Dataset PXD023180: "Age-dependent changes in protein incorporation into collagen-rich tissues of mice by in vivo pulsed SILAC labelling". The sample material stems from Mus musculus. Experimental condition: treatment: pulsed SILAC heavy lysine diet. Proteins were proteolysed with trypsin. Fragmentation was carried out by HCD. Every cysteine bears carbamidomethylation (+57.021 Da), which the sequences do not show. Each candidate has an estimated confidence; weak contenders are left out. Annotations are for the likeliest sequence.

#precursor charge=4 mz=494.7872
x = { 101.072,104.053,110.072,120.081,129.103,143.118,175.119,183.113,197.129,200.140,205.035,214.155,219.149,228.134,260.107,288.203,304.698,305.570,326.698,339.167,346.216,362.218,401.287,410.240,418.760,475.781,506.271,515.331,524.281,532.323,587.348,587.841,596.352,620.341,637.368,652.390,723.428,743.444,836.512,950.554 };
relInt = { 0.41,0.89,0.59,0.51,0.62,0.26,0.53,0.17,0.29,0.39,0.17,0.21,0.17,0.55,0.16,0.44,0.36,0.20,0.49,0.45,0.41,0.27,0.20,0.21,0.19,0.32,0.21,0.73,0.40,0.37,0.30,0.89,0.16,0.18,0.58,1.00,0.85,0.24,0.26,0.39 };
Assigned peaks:
mz,ion
175.119,y1+ +R
288.203,y2+ +L
401.287,y3+ +I
515.331,y4+ +N
652.390,y5+ +H
326.698,y5++
723.428,y6+ +A
362.218,y6++
836.512,y7+ +L
418.760,y7++
950.554,y8+ +N
475.781,y8++
532.323,y9++ +L
596.352,y10++ +Q
587.841,y10-NH3++
410.240,b4-NH3+
524.281,b5-NH3+
637.368,b6-NH3+
101.072,a1+
200.140,int(NL-CO)
228.134,int(NL)
260.107,int(MQ)
104.053,M immonium
110.072,H immonium
Plausible peptides: {"QGLKNLMQLNLAHNILR": "99%"}
Formula: C86H150N28O23S | Calculated mass: 1975.1149 Da | Matched intensity: 70% | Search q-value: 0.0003 | From protein: Prolargin (Prelp, Q9JK53) | Location: 214-230